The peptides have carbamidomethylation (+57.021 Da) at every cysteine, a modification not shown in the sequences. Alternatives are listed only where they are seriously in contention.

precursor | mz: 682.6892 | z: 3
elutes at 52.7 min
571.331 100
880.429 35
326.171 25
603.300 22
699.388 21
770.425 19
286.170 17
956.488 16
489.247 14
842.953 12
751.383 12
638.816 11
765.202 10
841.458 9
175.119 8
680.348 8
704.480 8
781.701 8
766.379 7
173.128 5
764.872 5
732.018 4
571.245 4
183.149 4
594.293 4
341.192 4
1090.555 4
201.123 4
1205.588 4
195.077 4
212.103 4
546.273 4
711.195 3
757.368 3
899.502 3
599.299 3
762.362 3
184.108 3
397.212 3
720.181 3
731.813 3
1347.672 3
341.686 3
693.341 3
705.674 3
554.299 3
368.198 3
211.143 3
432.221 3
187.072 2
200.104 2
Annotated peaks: {"571.331": "y4+", "880.429": "b8+", "326.171": "internal PLD", "603.300": "b11++", "699.388": "y5+", "770.425": "y6+", "286.170": "y4++", "956.488": "y8+", "489.247": "b9++", "751.383": "b7+", "638.816": "b12++", "841.458": "y7+", "175.119": "y1+", "680.348": "b6+", "183.149": "internal PL-CO", "594.293": "b11-H2O++", "1090.555": "b10+", "1205.588": "b11+", "195.077": "b2-NH3+", "212.103": "b2+", "184.108": "a2+", "1347.672": "b13+", "341.686": "y5-NH3++", "554.299": "y4-NH3+", "211.143": "internal PL", "187.072": "internal DA", "200.104": "internal AQ"}
Proposed peptides:
1. NPFAHLAEPLDAAQPGK[GG]R	99%
Modified residues: a diglycine remnant of ubiquitin on K17
Intensity explained: 77%
Bond coverage: 11 of 17
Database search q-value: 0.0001
Protein: Cytoplasmic aconitate hydratase (Aco1, P28271)
Position in protein: 3-20
Observed mass: 2045.046 Da

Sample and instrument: The sample was sourced from Mus musculus. The sample: material: macrophages; treatment: vehicle (PBS); extract: K-ε-GG ubiquitin remnant peptide enrichment. Enzymatic digestion was performed using trypsin. The fragmentation method was HCD, and the measurements were made on Q Exactive.